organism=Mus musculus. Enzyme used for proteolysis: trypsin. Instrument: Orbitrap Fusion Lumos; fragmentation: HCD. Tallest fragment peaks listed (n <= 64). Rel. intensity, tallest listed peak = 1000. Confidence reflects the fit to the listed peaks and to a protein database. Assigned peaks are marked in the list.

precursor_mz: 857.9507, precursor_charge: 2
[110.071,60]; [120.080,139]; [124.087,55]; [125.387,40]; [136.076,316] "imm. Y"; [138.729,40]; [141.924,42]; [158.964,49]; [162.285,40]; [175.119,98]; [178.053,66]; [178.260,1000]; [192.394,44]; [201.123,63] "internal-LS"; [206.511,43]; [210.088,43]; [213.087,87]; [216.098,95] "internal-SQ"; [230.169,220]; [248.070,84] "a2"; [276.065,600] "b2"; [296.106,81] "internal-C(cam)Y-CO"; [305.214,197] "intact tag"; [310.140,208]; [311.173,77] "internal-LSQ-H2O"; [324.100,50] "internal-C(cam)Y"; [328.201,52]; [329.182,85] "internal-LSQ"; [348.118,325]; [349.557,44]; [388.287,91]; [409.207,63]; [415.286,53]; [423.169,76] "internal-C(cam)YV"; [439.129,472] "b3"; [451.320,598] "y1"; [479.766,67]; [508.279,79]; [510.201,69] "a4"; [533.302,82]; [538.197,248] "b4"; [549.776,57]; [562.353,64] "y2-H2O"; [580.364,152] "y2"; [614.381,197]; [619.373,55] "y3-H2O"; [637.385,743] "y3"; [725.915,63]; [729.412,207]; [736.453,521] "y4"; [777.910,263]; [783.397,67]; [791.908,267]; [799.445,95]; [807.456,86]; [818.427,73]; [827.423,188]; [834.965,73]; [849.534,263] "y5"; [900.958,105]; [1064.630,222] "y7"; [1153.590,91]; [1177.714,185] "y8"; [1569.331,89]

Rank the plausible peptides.
#1 DC(cam)YVLSQLVGEK(tmtpro) [0.90]

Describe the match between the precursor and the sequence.
A theoretical m/z of 857.9539 puts the error at -3.7 ppm.